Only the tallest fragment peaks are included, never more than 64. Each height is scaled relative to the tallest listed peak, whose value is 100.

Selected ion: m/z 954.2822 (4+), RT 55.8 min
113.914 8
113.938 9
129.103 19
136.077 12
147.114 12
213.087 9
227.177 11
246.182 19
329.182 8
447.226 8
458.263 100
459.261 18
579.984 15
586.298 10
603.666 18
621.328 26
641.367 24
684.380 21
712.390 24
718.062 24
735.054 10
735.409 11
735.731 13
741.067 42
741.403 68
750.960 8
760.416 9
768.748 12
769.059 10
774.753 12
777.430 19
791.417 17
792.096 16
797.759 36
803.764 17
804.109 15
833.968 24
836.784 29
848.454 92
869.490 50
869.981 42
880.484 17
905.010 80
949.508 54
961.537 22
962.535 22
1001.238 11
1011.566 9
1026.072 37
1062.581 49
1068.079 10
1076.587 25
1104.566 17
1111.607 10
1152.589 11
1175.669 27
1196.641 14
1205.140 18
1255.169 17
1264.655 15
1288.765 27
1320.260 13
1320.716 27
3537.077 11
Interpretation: TADKAVILGGDRADVALAALETSTSVLILTGGLYPDVK
Reliability: fairly high, 90%
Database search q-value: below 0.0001
Fragment assignments: 458.263 y4; 848.454 y8; 905.010 b19²⁺; 949.508 y9; 869.490 b18²⁺; 1062.581 y10; 1026.072 b21²⁺; 1175.669 y11; 1288.765 y12; 621.328 y5; 1076.587 b22²⁺; 641.367 b20³⁺; 718.062 b22³⁺; 833.968 b17²⁺; 961.537 b20²⁺; 684.380 b21³⁺; 777.430 b16²⁺; 129.103 y1-H2O; 246.182 y2; 1205.140 b25-H2O²⁺; 603.666 b19³⁺; 1255.169 b26-NH3²⁺; 791.417 y7; 880.484 b27³⁺; 579.984 b18³⁺; 136.077 imm(Y); 147.114 y1; 227.177 internal IL; 1111.607 b23-NH3²⁺; 1068.079 b22-NH3²⁺; 213.087 internal PD; 329.182 internal LTGG

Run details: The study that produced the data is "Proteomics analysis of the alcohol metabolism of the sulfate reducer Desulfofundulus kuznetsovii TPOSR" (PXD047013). Sampled organism(s): Desulfofundulus sp. TPOSR. The sample: strain: TPOSR (DSM 110707); genome: GCF_011393055.1; material: cells; treatment: lactate (20 mM) as electron donor; time: mid-exponential phase. Cleaved with trypsin. For these measurements the instrument was Orbitrap Exploris 480 and fragmentation was done by HCD.